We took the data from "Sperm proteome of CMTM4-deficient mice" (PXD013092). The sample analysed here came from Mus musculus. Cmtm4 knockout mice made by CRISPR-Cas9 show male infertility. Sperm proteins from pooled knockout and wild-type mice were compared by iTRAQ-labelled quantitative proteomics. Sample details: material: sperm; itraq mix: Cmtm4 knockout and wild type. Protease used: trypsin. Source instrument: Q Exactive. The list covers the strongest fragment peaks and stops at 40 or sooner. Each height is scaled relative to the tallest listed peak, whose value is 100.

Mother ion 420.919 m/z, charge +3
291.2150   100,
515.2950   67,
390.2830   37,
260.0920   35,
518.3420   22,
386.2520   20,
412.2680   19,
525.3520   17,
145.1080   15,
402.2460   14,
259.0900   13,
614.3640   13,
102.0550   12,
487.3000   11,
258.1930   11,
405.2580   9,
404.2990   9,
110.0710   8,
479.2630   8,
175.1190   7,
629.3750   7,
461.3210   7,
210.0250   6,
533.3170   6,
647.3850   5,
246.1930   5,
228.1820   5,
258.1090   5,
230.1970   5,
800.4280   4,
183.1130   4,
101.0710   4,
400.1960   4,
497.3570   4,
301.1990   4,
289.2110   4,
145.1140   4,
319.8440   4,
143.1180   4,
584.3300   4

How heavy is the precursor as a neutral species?
Mass (neutral) 1259.735 Da, computed as (m/z − 1.00728) × 3.

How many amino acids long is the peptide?
9 residues.

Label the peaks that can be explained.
[(101.0710, "Q immonium"), (102.0550, "E immonium"), (145.1080, "tag ion"), (230.1970, "a1"), (258.1090, "QE internal"), (258.1930, "b1"), (291.2150, "y1"), (386.2520, "b2"), (390.2830, "y2"), (461.3210, "y3"), (487.3000, "a3"), (515.2950, "b3"), (518.3420, "y4"), (614.3640, "b4"), (629.3750, "y5-H2O"), (647.3850, "y5"), (800.4280, "b6")]

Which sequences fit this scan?
[iTRAQ4plex]-LQEVEGAVK[iTRAQ4plex], firm, 99%